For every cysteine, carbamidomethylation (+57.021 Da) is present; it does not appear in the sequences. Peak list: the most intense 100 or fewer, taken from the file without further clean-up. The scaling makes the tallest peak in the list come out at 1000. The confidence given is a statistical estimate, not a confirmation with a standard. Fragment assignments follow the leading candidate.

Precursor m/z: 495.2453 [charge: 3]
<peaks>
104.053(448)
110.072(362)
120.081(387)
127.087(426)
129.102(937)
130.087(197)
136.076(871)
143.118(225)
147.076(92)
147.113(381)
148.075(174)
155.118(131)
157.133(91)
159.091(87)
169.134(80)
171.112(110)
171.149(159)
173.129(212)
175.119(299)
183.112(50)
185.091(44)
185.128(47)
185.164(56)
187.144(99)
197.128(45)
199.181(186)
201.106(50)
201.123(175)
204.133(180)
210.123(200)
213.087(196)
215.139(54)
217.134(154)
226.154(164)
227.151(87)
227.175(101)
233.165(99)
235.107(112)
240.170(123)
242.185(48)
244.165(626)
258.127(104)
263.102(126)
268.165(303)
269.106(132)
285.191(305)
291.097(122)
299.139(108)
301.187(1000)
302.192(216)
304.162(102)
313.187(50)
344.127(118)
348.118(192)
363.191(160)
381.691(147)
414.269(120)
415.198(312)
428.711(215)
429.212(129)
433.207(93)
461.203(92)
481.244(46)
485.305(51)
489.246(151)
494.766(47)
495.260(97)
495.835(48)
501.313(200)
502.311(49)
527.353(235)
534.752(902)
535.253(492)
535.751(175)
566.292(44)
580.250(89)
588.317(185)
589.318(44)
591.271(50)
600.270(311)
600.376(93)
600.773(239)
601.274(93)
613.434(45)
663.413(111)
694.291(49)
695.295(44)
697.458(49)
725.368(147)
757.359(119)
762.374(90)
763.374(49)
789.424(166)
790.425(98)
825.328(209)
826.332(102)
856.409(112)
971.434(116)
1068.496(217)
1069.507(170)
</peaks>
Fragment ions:
m/z 147.113: y1+
m/z 244.165: y2+
m/z 489.246: y4+
m/z 588.317: y5+
m/z 725.368: y6+
m/z 363.191: y6++
m/z 856.409: y7+
m/z 428.711: y7++
m/z 971.434: y8+
m/z 1068.496: y9+
m/z 534.752: y9++
m/z 600.270: y10++
m/z 285.191: b2+
m/z 130.087: y1-NH3+
m/z 226.154: y2-H2O+
m/z 591.271: y10-H2O++
m/z 268.165: b2-NH3+
m/z 129.102: a1+
m/z 344.127: MPD internal
m/z 580.250: PDMHV internal
m/z 104.053: Imm-M
m/z 110.072: Imm-H
m/z 429.212: y7++ iso1
m/z 535.253: y9++ iso1
m/z 535.751: y9++ iso2
m/z 589.318: y5+ iso1
m/z 600.773: y10++ iso1
m/z 601.274: y10++ iso2
m/z 1069.507: y9+ iso1
Proposed peptide: [Carbamyl]-LKMPDMHVNMPK 98%
Modifications: carbamylation on the N-terminus | Formula: C63H106N18O17S3 | Monoisotopic mass: 1482.7145 Da | Explained intensity: 43% | Bonds covered: 9 of 11 | Protein's organism: Homo sapiens | Measured neutral mass: 1482.714 Da

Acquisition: The sample comes from Homo sapiens. Sample conditions: strain: LoVo. The proteins underwent trypsin digestion. Acquired with HCD fragmentation.